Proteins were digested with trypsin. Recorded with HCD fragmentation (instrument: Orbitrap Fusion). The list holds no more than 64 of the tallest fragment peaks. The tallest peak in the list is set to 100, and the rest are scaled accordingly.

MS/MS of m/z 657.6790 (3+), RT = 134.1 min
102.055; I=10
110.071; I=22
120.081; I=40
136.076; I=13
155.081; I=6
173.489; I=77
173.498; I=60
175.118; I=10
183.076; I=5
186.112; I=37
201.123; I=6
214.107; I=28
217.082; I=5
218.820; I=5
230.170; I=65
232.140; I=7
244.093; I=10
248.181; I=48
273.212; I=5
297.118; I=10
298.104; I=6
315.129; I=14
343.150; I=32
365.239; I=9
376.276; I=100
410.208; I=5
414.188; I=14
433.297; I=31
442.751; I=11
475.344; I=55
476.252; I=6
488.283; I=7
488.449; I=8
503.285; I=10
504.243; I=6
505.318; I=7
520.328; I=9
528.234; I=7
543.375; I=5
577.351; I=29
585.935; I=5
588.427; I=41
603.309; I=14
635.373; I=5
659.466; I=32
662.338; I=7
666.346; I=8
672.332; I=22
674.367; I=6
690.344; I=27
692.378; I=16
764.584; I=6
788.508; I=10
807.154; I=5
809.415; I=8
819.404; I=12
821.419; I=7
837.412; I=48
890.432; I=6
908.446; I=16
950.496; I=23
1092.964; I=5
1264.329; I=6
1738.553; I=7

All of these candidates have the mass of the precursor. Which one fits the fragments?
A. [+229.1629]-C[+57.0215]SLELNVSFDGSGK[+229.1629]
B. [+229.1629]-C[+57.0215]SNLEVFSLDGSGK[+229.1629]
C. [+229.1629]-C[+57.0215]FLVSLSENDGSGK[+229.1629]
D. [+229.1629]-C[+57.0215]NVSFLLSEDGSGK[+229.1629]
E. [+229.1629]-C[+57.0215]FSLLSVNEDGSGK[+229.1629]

(D)

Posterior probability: 99%
Interpreted peaks: imm. E at 102.055, imm. F at 120.081, intact tag at 230.170, y1 at 376.276, y2 at 433.297, a2 at 476.252, b2 at 504.243, y3 at 520.328, y4 at 577.351, b3 at 603.309, b4-H2O at 672.332, y5-H2O at 674.367, b4 at 690.344, y5 at 692.378, a5 at 809.415, b5-H2O at 819.404, y6 at 821.419, b5 at 837.412, y7-H2O at 890.432, y7 at 908.446, b6 at 950.496